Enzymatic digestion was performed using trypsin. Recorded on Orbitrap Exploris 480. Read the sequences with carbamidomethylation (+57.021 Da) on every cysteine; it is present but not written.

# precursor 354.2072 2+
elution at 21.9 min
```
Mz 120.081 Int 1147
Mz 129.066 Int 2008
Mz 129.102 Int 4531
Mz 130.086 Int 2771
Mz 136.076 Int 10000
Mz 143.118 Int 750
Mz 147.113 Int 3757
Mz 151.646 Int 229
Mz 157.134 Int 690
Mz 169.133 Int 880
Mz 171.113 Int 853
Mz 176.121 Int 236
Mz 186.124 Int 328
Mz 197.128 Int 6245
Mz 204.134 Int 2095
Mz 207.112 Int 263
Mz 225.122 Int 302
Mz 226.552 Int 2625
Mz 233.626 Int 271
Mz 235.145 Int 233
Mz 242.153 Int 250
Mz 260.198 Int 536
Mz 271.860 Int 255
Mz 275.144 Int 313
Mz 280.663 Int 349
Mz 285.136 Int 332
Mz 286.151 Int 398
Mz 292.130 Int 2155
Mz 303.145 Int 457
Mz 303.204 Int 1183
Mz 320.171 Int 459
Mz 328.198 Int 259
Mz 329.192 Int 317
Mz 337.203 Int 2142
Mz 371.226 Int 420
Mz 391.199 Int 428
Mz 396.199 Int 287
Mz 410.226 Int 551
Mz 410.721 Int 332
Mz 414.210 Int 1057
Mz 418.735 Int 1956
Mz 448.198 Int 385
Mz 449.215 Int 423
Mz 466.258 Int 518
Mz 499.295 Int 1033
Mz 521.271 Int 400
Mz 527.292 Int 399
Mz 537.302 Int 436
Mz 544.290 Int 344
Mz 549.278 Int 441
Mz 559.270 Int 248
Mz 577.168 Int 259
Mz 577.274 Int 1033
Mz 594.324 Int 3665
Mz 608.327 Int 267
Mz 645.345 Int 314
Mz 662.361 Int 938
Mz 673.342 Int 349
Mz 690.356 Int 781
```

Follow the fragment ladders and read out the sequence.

The precursor sits at m/z 354.2072 with charge 2+, so the neutral mass is 706.400 Da.

Reading the y ions from the C-terminus, with water plus a proton (19.018) as the start:
y1 147.113: +128.095 = K
y2 204.134: +57.021 = G
y3 303.204: +99.070 = V
y5 537.302: +234.098 = possibly A + Y, or F + S, or H + P (order not shown)
y6 594.324: +57.022 = G
Gap between the last y ion and the whole peptide (MH+): 113.08 = L/I

In the b series, reading runs from the N-terminus and begins at a proton (1.007):
b2 171.113: +170.106 = possibly A + V, or G + L/I (order not shown)
b3 242.153: +71.040 = A

Given the precursor mass, the b ion at 242.153 and the y ion at 303.204 break bonds that are 163.06 apart: Y

Matched to IGAYVGK, 706.401 Da calc. The masses do not tell L from I, so that choice is not read from the ladders.

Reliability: very strong
Annotated peaks: 129.102 y1-H2O, 130.086 y1-NH3, 136.076 imm(Y), 143.118 a2, 147.113 y1, 171.113 b2, 186.124 y2-H2O, 204.134 y2, 225.122 y4-NH3++, 242.153 b3, 292.130 internal GAY, 303.204 y3, 391.199 internal GAYV, 537.302 y5, 594.324 y6